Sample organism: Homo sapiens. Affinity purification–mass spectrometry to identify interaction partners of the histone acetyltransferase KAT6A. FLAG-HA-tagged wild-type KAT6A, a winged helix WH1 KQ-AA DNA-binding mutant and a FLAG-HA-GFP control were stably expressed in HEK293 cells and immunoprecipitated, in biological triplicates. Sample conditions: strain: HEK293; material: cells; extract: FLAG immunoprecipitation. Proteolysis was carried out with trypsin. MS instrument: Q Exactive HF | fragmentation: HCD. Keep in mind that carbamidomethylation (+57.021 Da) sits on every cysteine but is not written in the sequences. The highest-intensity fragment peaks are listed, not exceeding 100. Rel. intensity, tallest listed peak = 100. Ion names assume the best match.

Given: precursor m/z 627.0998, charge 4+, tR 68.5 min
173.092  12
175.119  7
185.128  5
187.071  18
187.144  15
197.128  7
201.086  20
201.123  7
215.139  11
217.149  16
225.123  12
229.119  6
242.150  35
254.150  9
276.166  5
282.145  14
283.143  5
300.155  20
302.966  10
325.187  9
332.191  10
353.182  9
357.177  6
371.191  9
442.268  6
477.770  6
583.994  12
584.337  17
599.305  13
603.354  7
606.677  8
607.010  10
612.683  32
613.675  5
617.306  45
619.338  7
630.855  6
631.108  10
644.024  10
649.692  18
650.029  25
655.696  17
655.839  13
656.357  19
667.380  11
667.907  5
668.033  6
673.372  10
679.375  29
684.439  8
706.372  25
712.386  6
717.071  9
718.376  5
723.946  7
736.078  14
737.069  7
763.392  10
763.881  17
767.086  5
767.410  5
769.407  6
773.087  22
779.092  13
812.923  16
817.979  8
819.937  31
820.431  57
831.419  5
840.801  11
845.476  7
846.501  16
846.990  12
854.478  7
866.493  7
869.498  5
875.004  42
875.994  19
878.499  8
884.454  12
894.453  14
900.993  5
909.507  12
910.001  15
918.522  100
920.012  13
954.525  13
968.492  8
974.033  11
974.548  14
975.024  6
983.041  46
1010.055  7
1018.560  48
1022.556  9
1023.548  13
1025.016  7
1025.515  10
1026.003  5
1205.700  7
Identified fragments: 242.150 (GLA internal), 282.145 (b3-H2O), 300.155 (b3), 332.191 (y3), 357.177 (b4), 371.191 (EGLA internal), 603.354 (y10^2), 612.683 (y17^3), 655.696 (y18^3), 679.375 (y19^3), 717.071 (y20^3), 723.946 (y12^2), 736.078 (y21^3), 779.092 (y22^3), 817.979 (y14^2), 846.501 (y15^2), 866.493 (y16-NH3^2), 875.004 (y16^2), 910.001 (y17-NH3^2), 918.522 (y17^2), 974.033 (y18-H2O^2), 983.041 (y18^2), 1010.055 (y19-NH3^2), 1018.560 (y19^2), 1023.548 (b20^2), 1205.700 (y10)
Leading candidate: AVEGLAESGGSTLKSIERFLKGQK (99%)
Modified residues: none; Error: +4.1 ppm; Intensity explained: 38%; Backbone bonds with an ion: 13 of 23; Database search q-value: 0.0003; From protein: Histone acetyltransferase KAT6A (KAT6A, Q92794); Taxon: Homo sapiens; Order taken from the database: A1-V2, S11-T12, L13-K14, S15-L20, G22-K24